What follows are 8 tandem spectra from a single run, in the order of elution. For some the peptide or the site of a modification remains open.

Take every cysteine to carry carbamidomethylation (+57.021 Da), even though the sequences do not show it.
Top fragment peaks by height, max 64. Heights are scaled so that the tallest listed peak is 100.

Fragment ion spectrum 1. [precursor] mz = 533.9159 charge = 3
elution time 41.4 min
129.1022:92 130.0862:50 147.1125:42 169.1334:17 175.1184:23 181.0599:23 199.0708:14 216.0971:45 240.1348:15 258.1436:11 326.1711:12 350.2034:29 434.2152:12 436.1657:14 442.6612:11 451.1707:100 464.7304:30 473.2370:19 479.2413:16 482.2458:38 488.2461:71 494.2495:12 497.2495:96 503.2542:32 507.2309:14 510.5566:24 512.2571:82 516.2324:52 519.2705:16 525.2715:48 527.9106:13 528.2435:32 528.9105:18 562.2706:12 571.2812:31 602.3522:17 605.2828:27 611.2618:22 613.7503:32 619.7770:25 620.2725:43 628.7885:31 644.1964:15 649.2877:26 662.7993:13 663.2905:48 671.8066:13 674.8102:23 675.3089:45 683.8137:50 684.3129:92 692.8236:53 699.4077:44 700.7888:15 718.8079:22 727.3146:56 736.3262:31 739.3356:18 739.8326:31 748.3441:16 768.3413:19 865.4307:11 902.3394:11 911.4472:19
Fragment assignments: y1+ at 147.1125; y5+ at 602.3522; y6+ at 699.4077; y6++ at 350.2034; y9++ at 571.2812; y10++ at 628.7885; y11++ at 692.8236; b2+ at 216.0971; b7++ at 451.1707; b10++ at 613.7503; b11++ at 663.2905; b12++ at 727.3146; y1-H2O+ at 129.1022; y1-NH3+ at 130.0862; y2-NH3+ at 258.1436; y9-H2O++ at 562.2706; y10-NH3++ at 620.2725; y11-H2O++ at 683.8137; y11-NH3++ at 684.3129; y12-NH3++ at 748.3441; b2-NH3+ at 199.0708; b7-NH3++ at 442.6612; b12-NH3++ at 718.8079; precursor-H2O+++ at 527.9106; precursor-NH3+++ at 528.2435; PVE internal at 326.1711
Plausible peptides:
* SQQDFEKPVEVQK + a calcium ion in place of two protons (+37.947 Da) (site open)	90%

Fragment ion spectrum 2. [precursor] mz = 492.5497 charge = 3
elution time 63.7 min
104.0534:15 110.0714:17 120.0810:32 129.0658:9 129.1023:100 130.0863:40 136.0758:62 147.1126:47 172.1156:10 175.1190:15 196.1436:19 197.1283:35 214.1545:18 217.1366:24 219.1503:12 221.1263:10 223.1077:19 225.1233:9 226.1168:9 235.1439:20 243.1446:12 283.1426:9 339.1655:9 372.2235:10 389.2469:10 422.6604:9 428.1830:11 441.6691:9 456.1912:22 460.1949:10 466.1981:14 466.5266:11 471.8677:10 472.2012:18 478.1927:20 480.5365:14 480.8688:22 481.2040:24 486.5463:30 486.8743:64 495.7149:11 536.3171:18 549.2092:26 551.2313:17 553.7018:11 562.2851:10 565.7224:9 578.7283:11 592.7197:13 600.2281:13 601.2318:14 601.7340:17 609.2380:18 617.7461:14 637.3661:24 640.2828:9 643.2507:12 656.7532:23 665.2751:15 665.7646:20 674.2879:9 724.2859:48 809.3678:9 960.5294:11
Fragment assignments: y1+ at 147.1126; y8++ at 495.7149; y10++ at 617.7461; y11++ at 674.2879; y1-H2O+ at 129.1023; y1-NH3+ at 130.0863; y6-H2O+ at 724.2859; y9-H2O++ at 551.2313; y10-NH3++ at 609.2380; y11-H2O++ at 665.2751; y11-NH3++ at 665.7646; b2-NH3+ at 225.1233; b3-H2O+ at 339.1655; a2+ at 214.1545; precursor-H2O+++ at 486.5463; precursor-NH3+++ at 486.8743; immonium F at 120.0810
Plausible peptides:
* QLDETFQVDSQK with a calcium ion in place of two protons (+37.947 Da) (unlocalised)	40%
* something else	60%

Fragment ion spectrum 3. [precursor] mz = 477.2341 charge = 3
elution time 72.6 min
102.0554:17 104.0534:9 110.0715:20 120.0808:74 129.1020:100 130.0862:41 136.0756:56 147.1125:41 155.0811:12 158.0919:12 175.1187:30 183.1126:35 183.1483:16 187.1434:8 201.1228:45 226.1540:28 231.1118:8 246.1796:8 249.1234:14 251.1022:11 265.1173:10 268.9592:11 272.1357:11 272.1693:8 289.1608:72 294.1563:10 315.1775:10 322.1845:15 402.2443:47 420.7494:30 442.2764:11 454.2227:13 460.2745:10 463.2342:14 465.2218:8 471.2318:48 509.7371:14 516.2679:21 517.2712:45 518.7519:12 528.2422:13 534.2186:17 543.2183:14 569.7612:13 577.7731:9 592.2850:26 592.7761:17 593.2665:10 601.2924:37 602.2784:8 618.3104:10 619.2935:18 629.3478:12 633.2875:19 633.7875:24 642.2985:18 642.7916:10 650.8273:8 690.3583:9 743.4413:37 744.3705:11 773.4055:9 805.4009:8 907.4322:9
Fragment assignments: y1+ at 147.1125; y2+ at 246.1796; y4+ at 460.2745; y8++ at 463.2342; y10++ at 601.2924; y11++ at 650.8273; b9++ at 543.2183; b11++ at 642.2985; y1-H2O+ at 129.1020; y1-NH3+ at 130.0862; y8-H2O++ at 454.2227; y9-H2O++ at 518.7519; y10-H2O++ at 592.2850; y10-NH3++ at 592.7761; b9-H2O++ at 534.2186; b11-H2O++ at 633.2875; b11-NH3++ at 633.7875; a1+ at 102.0554; a2+ at 201.1228; precursor-H2O+++ at 471.2318; immonium F at 120.0808
Plausible peptides:
* EVFEAEVKDVVK with a calcium ion in place of two protons (+37.947 Da); the site is not settled	90%

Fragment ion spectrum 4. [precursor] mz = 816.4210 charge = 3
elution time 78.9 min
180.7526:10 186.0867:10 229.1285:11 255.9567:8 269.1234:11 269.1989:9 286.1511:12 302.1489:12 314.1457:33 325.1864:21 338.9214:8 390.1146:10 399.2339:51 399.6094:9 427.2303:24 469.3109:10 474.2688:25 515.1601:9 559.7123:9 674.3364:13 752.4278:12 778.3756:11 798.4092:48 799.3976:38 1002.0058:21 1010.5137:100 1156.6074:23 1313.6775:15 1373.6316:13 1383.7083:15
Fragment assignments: y7+ at 798.4092; y11+ at 1156.6074; y14+ at 1383.7083; y20++ at 1010.5137; b3+ at 186.0867; b5+ at 314.1457; b6+ at 427.2303; y20-NH3++ at 1002.0058; a5+ at 286.1511; a6+ at 399.2339; PGF internal at 302.1489; GIPG internal at 325.1864
Plausible peptides:
* AGGAGIPGFYTAAGVGTTVAEGKEHK isolated at M+1	60%
* something else	40%

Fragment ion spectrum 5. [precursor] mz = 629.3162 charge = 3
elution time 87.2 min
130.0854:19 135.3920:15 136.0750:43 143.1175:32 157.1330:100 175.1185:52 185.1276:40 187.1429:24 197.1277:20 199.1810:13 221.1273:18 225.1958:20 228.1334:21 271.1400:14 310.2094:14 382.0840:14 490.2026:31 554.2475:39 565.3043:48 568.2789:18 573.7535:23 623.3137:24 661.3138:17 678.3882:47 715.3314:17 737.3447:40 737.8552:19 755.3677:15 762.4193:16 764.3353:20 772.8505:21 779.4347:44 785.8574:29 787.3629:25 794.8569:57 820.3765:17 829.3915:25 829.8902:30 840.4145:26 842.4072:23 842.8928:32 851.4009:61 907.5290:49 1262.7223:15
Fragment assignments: y1+ at 175.1185; y4+ at 565.3043; y5+ at 678.3882; y6+ at 779.4347; y7+ at 907.5290; y12++ at 737.3447; y13++ at 794.8569; y14++ at 851.4009; b2+ at 185.1276; b10++ at 554.2475; b12++ at 661.3138; y13-H2O++ at 785.8574; y14-H2O++ at 842.4072; y14-NH3++ at 842.8928; a2+ at 157.1330; precursor-H2O+++ at 623.3137; VQ internal at 228.1334; immonium Y at 136.0750
Plausible peptides:
* ALIDVENADKTLYVQR and a calcium ion in place of two protons (+37.947 Da), position not fixed by the fragments	90%

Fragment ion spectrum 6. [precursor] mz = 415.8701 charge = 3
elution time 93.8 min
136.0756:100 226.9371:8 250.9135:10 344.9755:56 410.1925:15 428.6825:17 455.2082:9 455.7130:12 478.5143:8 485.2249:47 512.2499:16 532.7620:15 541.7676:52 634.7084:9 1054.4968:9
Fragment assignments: y7++ at 428.6825; y8++ at 485.2249; y9++ at 541.7676; y9-H2O++ at 532.7620; precursor-NH3+++ at 410.1925; immonium Y at 136.0756
Plausible peptides:
* YLIPVNGEFR + a calcium ion in place of two protons (+37.947 Da) (site open)	40%
* something else	60%

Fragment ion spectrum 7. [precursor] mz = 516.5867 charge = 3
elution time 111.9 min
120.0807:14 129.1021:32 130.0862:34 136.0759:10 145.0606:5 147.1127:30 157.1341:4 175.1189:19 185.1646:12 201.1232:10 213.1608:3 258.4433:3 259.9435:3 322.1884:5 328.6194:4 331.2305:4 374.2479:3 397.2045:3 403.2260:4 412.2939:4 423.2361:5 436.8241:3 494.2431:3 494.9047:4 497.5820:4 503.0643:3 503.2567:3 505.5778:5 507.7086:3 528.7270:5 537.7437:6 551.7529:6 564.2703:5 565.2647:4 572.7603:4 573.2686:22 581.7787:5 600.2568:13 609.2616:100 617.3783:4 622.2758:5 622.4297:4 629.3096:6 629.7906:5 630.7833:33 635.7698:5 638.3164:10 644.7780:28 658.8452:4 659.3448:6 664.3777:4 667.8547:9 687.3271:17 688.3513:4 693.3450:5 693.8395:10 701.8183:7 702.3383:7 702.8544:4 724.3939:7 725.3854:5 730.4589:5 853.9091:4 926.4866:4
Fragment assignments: y1+ at 147.1127; y3+ at 331.2305; y10++ at 581.7787; y11++ at 638.3164; y12++ at 702.3383; b2+ at 145.0606; y1-H2O+ at 129.1021; y1-NH3+ at 130.0862; y10-NH3++ at 573.2686; y11-H2O++ at 629.3096; y12-H2O++ at 693.3450; y12-NH3++ at 693.8395; immonium Y at 136.0759
Plausible peptides:
* GSQLLIASMYDAIK with a calcium ion in place of two protons (+37.947 Da); the site is not settled	25%
* something else	75%

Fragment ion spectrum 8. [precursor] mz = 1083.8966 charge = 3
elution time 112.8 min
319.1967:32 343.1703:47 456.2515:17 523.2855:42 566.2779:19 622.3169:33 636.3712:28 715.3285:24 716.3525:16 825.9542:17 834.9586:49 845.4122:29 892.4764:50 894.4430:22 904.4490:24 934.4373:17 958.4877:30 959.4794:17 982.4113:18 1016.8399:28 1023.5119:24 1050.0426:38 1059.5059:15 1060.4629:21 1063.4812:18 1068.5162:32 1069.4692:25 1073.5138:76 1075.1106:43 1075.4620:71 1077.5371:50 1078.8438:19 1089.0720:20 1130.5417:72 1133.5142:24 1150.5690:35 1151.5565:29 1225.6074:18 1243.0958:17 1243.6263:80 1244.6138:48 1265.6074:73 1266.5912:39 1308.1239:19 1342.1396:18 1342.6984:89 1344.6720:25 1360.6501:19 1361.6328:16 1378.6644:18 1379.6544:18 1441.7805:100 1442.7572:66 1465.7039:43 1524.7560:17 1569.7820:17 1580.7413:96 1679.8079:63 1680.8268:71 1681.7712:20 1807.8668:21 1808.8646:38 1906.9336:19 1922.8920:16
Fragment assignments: y3+ at 319.1967; y5+ at 523.2855; y6+ at 636.3712; y8+ at 894.4430; y10+ at 1150.5690; y11+ at 1265.6074; y12+ at 1378.6644; y13+ at 1465.7039; y14+ at 1580.7413; y15+ at 1679.8079; y16++ at 904.4490; b3+ at 343.1703; b4+ at 456.2515; b7+ at 845.4122; b8+ at 958.4877; b9+ at 1073.5138; b10+ at 1130.5417; b11+ at 1243.6263; b11++ at 622.3169; b12+ at 1342.6984; b13+ at 1441.7805; b15++ at 834.9586; b16++ at 892.4764; b19++ at 1050.0426; y12-H2O+ at 1360.6501; y12-NH3+ at 1361.6328; b11-H2O+ at 1225.6074; b15-H2O++ at 825.9542; precursor-H2O+++ at 1077.5371
Plausible peptides:
* RADLPYEIDGIVVKVDSLDQQEELGFTAK isolated at M+1	99%
Share of listed intensity explained: 58%; Cleavages seen: 19 of 28

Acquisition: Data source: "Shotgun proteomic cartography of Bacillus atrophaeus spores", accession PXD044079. The specimen is from Bacillus atrophaeus ATCC 9372. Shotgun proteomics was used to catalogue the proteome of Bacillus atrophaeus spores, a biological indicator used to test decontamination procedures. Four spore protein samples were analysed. Sample conditions: strain: ATCC 9372; material: spores; extract: SDS-PAGE single band, trypsin digest. Digested with trypsin. Instrument used: Q Exactive HF.